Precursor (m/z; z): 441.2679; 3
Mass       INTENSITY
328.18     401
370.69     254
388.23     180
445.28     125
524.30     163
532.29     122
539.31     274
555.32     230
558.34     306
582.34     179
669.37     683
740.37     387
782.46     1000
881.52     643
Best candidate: IVDIVLSHQGIK
Match confidence: secure, 99%
Mods: none
Chemical formula: C60H104N16O17
Mass error: +4.0 ppm
Explained intensity: 58%
Cleavages seen: 6 of 11
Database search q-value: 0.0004
Precursor neutral mass: 1320.782 Da
Order not shown by the fragments: I1-V2, D3-I4, Q9-K12
Marked peaks: 445.28 y4; 555.32 y10(2+); 582.34 y5; 669.37 y6; 782.46 y7; 881.52 y8

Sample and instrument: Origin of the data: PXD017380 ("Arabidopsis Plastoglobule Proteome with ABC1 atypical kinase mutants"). Sampled organism(s): Arabidopsis thaliana. The study asks how loss of ABC1 atypical kinases changes the protein composition of chloroplast plastoglobules and thylakoids in Arabidopsis. Wild type and null mutants abc1k1, abc1k3 and abc1k6 were grown on soil, and plastoglobule and thylakoid proteins were separated on two gels (biological replicates). Each lane was cut into gel slices and analysed by label-free LC-MS/MS. Sample details: strain: Col-0; time: 2.5 weeks growth; medium: soil, 16 hour photoperiod. The digestion used trypsin. Instrument | Q Exactive.